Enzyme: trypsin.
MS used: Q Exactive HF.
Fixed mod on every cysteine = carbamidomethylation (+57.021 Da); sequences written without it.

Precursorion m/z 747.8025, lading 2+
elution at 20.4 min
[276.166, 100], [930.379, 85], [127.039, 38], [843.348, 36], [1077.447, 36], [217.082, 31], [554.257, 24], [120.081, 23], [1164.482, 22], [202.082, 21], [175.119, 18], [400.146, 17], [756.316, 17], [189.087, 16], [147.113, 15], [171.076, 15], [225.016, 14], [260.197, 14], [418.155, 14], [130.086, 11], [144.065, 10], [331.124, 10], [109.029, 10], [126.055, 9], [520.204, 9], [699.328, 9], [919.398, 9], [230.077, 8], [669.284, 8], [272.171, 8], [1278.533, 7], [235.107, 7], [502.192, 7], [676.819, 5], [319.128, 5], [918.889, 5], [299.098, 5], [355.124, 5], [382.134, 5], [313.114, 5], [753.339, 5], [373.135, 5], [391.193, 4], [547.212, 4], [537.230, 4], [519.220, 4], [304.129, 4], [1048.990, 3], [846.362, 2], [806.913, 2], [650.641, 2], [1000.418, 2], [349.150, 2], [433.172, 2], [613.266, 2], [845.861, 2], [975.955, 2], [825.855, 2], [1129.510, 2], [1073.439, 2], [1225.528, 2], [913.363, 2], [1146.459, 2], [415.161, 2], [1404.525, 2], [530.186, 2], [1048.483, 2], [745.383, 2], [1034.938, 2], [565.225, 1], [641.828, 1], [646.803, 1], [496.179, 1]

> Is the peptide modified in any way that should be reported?
No, none.

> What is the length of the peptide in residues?
Its length is 13 residues.

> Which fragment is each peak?
m/z 175.119: y1 +R
m/z 276.166: y2 +T
m/z 391.193: y3 +D
m/z 554.257: y4 +Y
m/z 669.284: y5 +D
m/z 756.316: y6 +S
m/z 843.348: y7 +S
m/z 930.379: y8 +S
m/z 1077.447: y9 +F
m/z 1164.482: y10 +S
m/z 1278.533: y11 +N
m/z 217.082: b2 +TD
m/z 331.124: b3 +N
m/z 418.155: b4 +S
m/z 565.225: b5 +F
m/z 537.230: y4-NH3
m/z 1146.459: y10-H2O
m/z 313.114: b3-H2O
m/z 400.146: b4-H2O
m/z 547.212: b5-H2O
m/z 189.087: a2
m/z 202.082: internal-NS
m/z 230.077: internal-DN
m/z 235.107: internal-SF
m/z 349.150: internal-NSF
m/z 120.081: immonium F

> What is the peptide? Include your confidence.
  TDNSFSSSDYDTR [99%]

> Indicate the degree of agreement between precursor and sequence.
By calculation the m/z is 747.8026, which means an error of -0.1 ppm.

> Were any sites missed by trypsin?
Missed cleavages: none.

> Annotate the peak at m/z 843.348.
The peak at m/z 843.348 is assigned to y7, which represents the last 7 residues (SSDYDTR), charge 1+.